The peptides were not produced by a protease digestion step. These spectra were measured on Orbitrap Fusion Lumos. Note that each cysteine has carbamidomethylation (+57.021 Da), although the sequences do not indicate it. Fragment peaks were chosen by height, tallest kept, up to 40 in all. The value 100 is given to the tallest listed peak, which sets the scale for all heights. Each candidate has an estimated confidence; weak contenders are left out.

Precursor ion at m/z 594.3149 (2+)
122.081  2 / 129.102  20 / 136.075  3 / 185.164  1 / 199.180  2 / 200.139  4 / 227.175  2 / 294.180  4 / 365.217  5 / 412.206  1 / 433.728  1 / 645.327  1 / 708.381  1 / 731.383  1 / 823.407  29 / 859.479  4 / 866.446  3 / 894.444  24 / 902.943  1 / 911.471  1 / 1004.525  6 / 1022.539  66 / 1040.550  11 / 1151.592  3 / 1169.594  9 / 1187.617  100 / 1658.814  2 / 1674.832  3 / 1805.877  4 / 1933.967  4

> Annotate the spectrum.
294.180 [y2 +KF]; 365.217 [y3 +A]; 708.381 [b5]; 823.407 [b6 +D]; 412.206 [b6++]; 894.444 [b7 +A]; 1022.539 [b8 +K]; 1004.525 [b8-H2O]; 866.446 [a7]; 1187.617 [p]; 200.139 [internal-AK]; 731.383 [internal-PRKYDA]; 136.075 [immonium Y]

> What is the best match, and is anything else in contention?
YPRKYDAKF (confident, 99%)

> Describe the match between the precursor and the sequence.
Calc. m/z 594.3140, error +1.5 ppm.

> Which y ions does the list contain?
y2 and y3.

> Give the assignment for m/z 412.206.
The ion b6++ gives the peak at m/z 412.206; it corresponds to the first 6 residues (YPRKYD), charge 2+.